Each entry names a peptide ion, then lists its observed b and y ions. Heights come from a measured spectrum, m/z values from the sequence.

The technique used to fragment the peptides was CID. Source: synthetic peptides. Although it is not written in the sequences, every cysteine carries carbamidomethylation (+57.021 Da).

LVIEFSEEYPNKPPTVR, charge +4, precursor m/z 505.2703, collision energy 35
175.119 31 y(1)
188.121 3 y(3)^2+
213.160 161 b(2)
233.150 4 y(6)^3+
236.648 12 y(4)^2+
271.164 24 y(7)^3+
274.187 23 y(2)
285.174 22 y(5)^2+
303.515 30 y(8)^3+
326.244 61 b(3)
349.221 12 y(6)^2+
357.870 66 y(9)^3+
375.235 33 y(3)
400.884 192 y(10)^3+
406.243 19 y(7)^2+
443.898 999 y(11)^3+
454.769 396 y(8)^2+
455.286 336 b(4)
472.288 42 y(4)
521.932 29 y(13)^3+
536.301 134 y(9)^2+
564.946 48 y(14)^3+
600.822 107 y(10)^2+
602.640 511 y(15)^3+
665.344 96 y(11)^2+
689.387 72 b(6)
697.436 38 y(6)
725.367 20 b(12)^2+
773.893 67 b(13)^2+
782.394 25 y(13)^2+
818.429 74 b(7)
822.419 3 b(14)^2+
908.531 6 y(8)
922.477 6 b(16)^2+
947.472 878 b(8)
1110.535 208 b(9)

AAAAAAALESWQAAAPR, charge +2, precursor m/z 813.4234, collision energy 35
272.172 310 y(2)
285.156 3 b(4)
343.209 641 y(3)
356.193 13 b(5)
414.246 123 y(4)
427.230 21 b(6)
443.730 1 y(8)^2+
485.283 183 y(5)
498.267 44 b(7)
508.251 1 y(9)^2+
600.312 2 y(11)^2+
611.351 66 b(8)
613.342 135 y(6)
635.831 1 y(12)^2+
671.349 3 y(13)^2+
706.868 8 y(14)^2+
740.394 106 b(9)
742.386 3 y(15)^2+
799.421 116 y(7)
827.426 32 b(10)
886.453 141 y(8)
1013.505 58 b(11)
1015.496 150 y(9)
1128.580 61 y(10)
1141.564 127 b(12)
1199.617 30 y(11)
1212.601 169 b(13)
1270.654 15 y(12)
1283.638 999 b(14)
1341.691 2 y(13)
1354.675 648 b(15)
1412.728 1 y(14)
1451.728 4 b(16)

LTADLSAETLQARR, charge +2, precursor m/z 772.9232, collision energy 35
215.139 1 b(2)
286.176 5 b(3)
331.220 5 y(2)
401.203 27 b(4)
402.257 9 y(3)
437.249 7 y(7)^2+
472.767 28 y(8)^2+
514.287 17 b(5)
516.283 35 y(9)^2+
530.316 13 y(4)
572.825 999 y(10)^2+
601.319 8 b(6)
630.339 63 y(11)^2+
643.400 14 y(5)
665.857 58 y(12)^2+
672.356 12 b(7)
685.867 17 b(13)^2+
716.381 42 y(13)^2+
744.448 124 y(6)
801.399 12 b(8)
873.490 8 y(7)
902.447 9 b(9)
944.527 14 y(8)
1015.531 44 b(10)
1031.559 24 y(9)
1143.589 3 b(11)
1144.643 7 y(10)
1214.626 2 b(12)
1259.670 3 y(11)
1330.707 3 y(12)
1370.727 90 b(13)
1431.755 1 y(13)

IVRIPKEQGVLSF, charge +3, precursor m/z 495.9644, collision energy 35
166.086 747 y(1)
185.134 56 b(3)^2+
213.160 69 b(2)
241.676 3 b(4)^2+
253.118 999 y(2)
290.202 4 b(5)^2+
354.250 51 b(6)^2+
366.202 225 y(3)
369.261 171 b(3)
418.771 44 b(7)^2+
454.248 19 y(8)^2+
465.271 21 y(4)
482.345 343 b(4)
482.801 343 b(8)^2+
502.774 11 y(9)^2+
511.311 55 b(9)^2+
522.292 39 y(5)
559.316 5 y(10)^2+
579.398 37 b(5)
637.367 134 y(11)^2+
650.351 11 y(6)
686.901 81 y(12)^2+
707.493 32 b(6)
779.393 14 y(7)
836.535 8 b(7)
907.488 4 y(8)
964.594 4 b(8)
1004.541 3 y(9)
1021.615 56 b(9)
1120.684 3 b(10)

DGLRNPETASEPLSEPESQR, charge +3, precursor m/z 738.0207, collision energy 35
260.130 2 y(4)^2+
286.140 2 b(3)
303.178 9 y(2)
308.656 31 y(5)^2+
327.172 1 b(6)^2+
373.177 5 y(6)^2+
390.210 43 y(3)
416.693 3 y(7)^2+
442.217 31 b(8)^2+
442.241 31 b(4)
473.235 1 y(8)^2+
477.736 53 b(9)^2+
519.252 26 y(4)
521.762 999 y(9)^2+
556.284 26 b(5)
585.773 404 b(11)^2+
586.283 404 y(10)^2+
616.305 721 y(5)
629.799 37 y(11)^2+
634.299 57 b(12)^2+
653.337 6 b(6)
665.318 26 y(12)^2+
690.841 255 b(13)^2+
715.842 47 y(13)^2+
745.348 82 y(6)
782.379 49 b(7)
798.879 499 b(15)^2+
828.889 12 y(15)^2+
832.380 298 y(7)
847.405 11 b(16)^2+
883.427 43 b(8)
885.911 8 y(16)^2+
911.926 34 b(17)^2+
945.464 48 y(8)
954.464 90 b(9)
955.442 81 b(18)^2+
963.961 6 y(17)^2+
1019.472 28 b(19)^2+
1020.503 9 y(18)^2+
1041.496 47 b(10)
1042.516 638 y(9)
1049.014 2 y(19)^2+
1170.539 462 b(11)
1171.559 292 y(10)
1258.591 25 y(11)
1329.628 9 y(12)
1380.675 6 b(13)
1430.676 1 y(13)
1467.707 3 b(14)
1596.750 8 b(15)

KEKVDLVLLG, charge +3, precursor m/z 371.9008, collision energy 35
189.123 27 y(2)
243.158 6 b(4)^2+
258.145 10 b(2)
302.207 2 y(3)
357.213 12 b(6)^2+
386.240 1 b(3)
401.276 1 y(4)
406.747 8 b(7)^2+
463.289 578 b(8)^2+
485.308 3 b(4)
493.300 2 y(9)^2+
514.360 1 y(5)
519.832 999 b(9)^2+
600.335 1 b(5)
629.387 3 y(6)
713.419 1 b(6)
812.488 2 b(7)
925.572 1 b(8)

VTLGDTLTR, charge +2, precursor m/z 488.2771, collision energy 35
175.119 24 y(1)
201.123 373 b(2)
245.653 2 y(4)^2+
276.167 77 y(2)
303.166 1 y(5)^2+
314.207 13 b(3)
331.677 1 y(6)^2+
371.229 54 b(4)
490.298 25 y(4)
587.304 28 b(6)
605.325 163 y(5)
662.347 818 y(6)
700.388 34 b(7)
775.431 999 y(7)
801.435 15 b(8)
876.479 114 y(8)

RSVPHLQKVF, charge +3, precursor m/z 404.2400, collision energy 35
166.086 435 y(1)
172.108 1 b(3)^2+
197.128 1 y(3)^2+
220.634 35 b(4)^2+
244.140 13 b(2)
261.158 1 y(4)^2+
265.155 97 y(2)
289.164 751 b(5)^2+
317.700 114 y(5)^2+
343.209 942 b(3)
345.706 179 b(6)^2+
386.229 19 y(6)^2+
393.250 87 y(3)
409.735 278 b(7)^2+
434.756 35 y(7)^2+
440.262 378 b(4)
473.783 946 b(8)^2+
484.290 5 y(8)^2+
521.308 146 y(4)
523.317 999 b(9)^2+
527.806 5 y(9)^2+
577.320 301 b(5)
634.392 290 y(5)
690.405 96 b(6)
771.451 19 y(6)
818.463 53 b(7)
868.504 9 y(7)
946.558 2 b(8)
967.572 1 y(8)

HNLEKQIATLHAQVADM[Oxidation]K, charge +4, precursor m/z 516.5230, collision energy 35
147.113 2 y(1)
147.578 2 y(2)^2+
183.100 26 b(3)^2+
205.091 22 y(3)^2+
208.115 6 b(5)^3+
247.622 24 b(4)^2+
250.801 32 b(6)^3+
252.109 158 b(2)
288.496 29 b(7)^3+
290.144 10 y(5)^2+
294.148 999 y(2)
311.669 41 b(5)^2+
312.175 26 b(8)^3+
343.511 71 y(9)^3+
354.173 30 y(6)^2+
365.193 67 b(3)
375.698 151 b(6)^2+
377.194 131 y(10)^3+
383.552 25 b(10)^3+
389.692 73 y(7)^2+
409.175 94 y(3)
429.239 259 b(11)^3+
432.240 194 b(7)^2+
438.568 48 y(12)^3+
452.918 189 b(12)^3+
458.221 177 y(8)^2+
467.759 93 b(8)^2+
480.212 212 y(4)
481.254 218 y(13)^3+
494.236 563 b(4)
495.604 464 b(13)^3+
523.952 31 y(14)^3+
528.627 248 b(14)^3+
552.306 89 b(15)^3+
565.287 404 y(10)^2+
574.825 80 b(10)^2+
579.281 275 y(5)
600.806 638 y(11)^2+
604.661 135 y(16)^3+
622.331 729 b(5)
639.660 112 b(17)^3+
643.354 823 b(11)^2+
657.348 734 y(12)^2+
678.873 112 b(12)^2+
707.339 147 y(6)
721.377 192 y(13)^2+
742.902 169 b(13)^2+
750.389 26 b(6)
778.376 185 y(7)
792.436 108 b(14)^2+
827.955 75 b(15)^2+
849.946 12 y(15)^2+
863.473 13 b(7)
885.468 83 b(16)^2+
915.435 33 y(8)
934.510 10 b(8)
963.509 2 y(17)^2+
1129.567 4 y(10)
1148.642 21 b(10)

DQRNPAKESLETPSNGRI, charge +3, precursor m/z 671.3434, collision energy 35
230.137 1 y(4)^2+
244.093 15 b(2)
288.203 3 y(2)
306.148 7 b(5)^2+
322.180 26 y(6)^2+
345.224 24 y(3)
372.704 19 y(7)^2+
400.194 79 b(3)
405.714 33 b(7)^2+
437.225 11 y(8)^2+
459.267 45 y(4)
470.236 159 b(8)^2+
513.752 94 b(9)^2+
514.237 222 b(4)
537.283 18 y(10)^2+
546.299 98 y(5)
570.294 140 b(10)^2+
601.804 34 y(11)^2+
611.290 33 b(5)
634.815 186 b(11)^2+
643.352 999 y(6)
682.327 371 b(6)
685.339 140 b(12)^2+
701.370 22 y(13)^2+
733.865 26 b(13)^2+
744.400 576 y(7)
749.897 19 y(14)^2+
777.381 18 b(14)^2+
806.918 25 y(15)^2+
810.422 105 b(7)
834.403 24 b(15)^2+
873.442 521 y(8)
939.464 38 b(8)
940.964 29 b(17)^2+
986.527 112 y(9)
1026.496 14 b(9)
1073.559 136 y(10)
1139.580 9 b(10)
1202.601 67 y(11)
1268.623 7 b(11)
1330.696 4 y(12)
1369.671 2 b(12)

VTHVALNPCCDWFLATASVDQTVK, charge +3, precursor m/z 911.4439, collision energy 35
311.190 8 b(6)^2+
338.182 5 b(3)
345.195 15 y(6)^2+
347.229 42 y(3)
368.211 4 b(7)^2+
416.737 18 b(8)^2+
424.230 20 y(8)^2+
437.251 25 b(4)
475.287 73 y(4)
508.288 80 b(5)
510.272 23 y(10)^2+
566.814 36 y(11)^2+
590.314 288 y(5)
621.372 86 b(6)
634.282 57 b(11)^2+
640.348 53 y(12)^2+
689.383 271 y(6)
727.321 129 b(12)^2+
733.388 67 y(13)^2+
735.415 166 b(7)
776.415 878 y(7)
800.855 313 b(13)^2+
832.468 27 b(8)
847.452 559 y(8)
857.397 695 b(14)^2+
870.917 254 y(15)^2+
892.916 999 b(15)^2+
943.440 403 b(16)^2+
948.500 459 y(9)
978.958 675 b(17)^2+
992.498 356 b(9)
999.458 191 y(17)^2+
1019.537 435 y(10)
1022.474 168 b(18)^2+
1056.480 168 y(18)^2+
1072.009 148 b(19)^2+
1129.522 199 b(20)^2+
1132.621 365 y(11)
1148.541 41 y(20)^2+
1152.529 46 b(10)
1193.551 219 b(21)^2+
1244.075 170 b(22)^2+
1266.604 52 y(22)^2+
1267.556 53 b(11)
1279.689 148 y(12)
1293.609 387 b(23)^2+
1453.635 37 b(12)
1465.769 24 y(13)
1580.796 15 y(14)
1600.703 35 b(13)
1713.788 7 b(14)
1740.826 2 y(15)
1885.872 2 b(16)

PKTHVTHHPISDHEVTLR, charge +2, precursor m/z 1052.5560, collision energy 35
327.203 1 b(3)
389.251 24 y(3)
464.262 16 b(4)
488.319 97 y(4)
518.278 2 b(9)^2+
535.285 25 y(9)^2+
563.330 94 b(5)
583.812 2 y(10)^2+
617.362 21 y(5)
618.336 13 b(11)^2+
652.341 7 y(11)^2+
664.378 55 b(6)
720.871 8 y(12)^2+
754.421 999 y(6)
771.395 17 y(13)^2+
801.437 265 b(7)
808.900 11 b(14)^2+
820.929 26 y(14)^2+
858.434 24 b(15)^2+
869.448 59 y(7)
889.458 180 y(15)^2+
908.958 11 b(16)^2+
938.495 652 b(8)
956.480 139 y(8)
965.500 41 b(17)^2+
1004.030 22 y(17)^2+
1035.548 72 b(9)
1069.564 30 y(9)
1148.632 144 b(10)
1166.616 995 y(10)
1235.664 18 b(11)
1303.675 432 y(11)
1350.691 568 b(12)
1440.734 164 y(12)
1487.750 13 b(13)
1541.782 237 y(13)
1616.793 50 b(14)
1640.850 46 y(14)
1715.861 26 b(15)
1777.909 10 y(15)
1816.909 1 b(16)
1878.957 5 y(16)
1929.993 29 b(17)

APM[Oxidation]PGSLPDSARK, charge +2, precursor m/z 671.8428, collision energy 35
303.214 9 y(2)
316.133 54 b(3)
337.185 12 y(6)^2+
374.251 9 y(3)
413.185 13 b(4)
437.243 8 y(8)^2+
461.283 291 y(4)
465.754 37 y(9)^2+
470.207 20 b(5)
514.280 173 y(10)^2+
557.239 66 b(6)
576.310 101 y(5)
587.798 588 y(11)^2+
598.790 61 b(12)^2+
636.324 298 y(12)^2+
767.376 2 b(8)
786.447 119 y(7)
873.479 66 y(8)
882.403 144 b(9)
930.500 59 y(9)
969.435 3 b(10)
1027.553 999 y(10)
1040.472 5 b(11)
1174.589 60 y(11)
1196.573 13 b(12)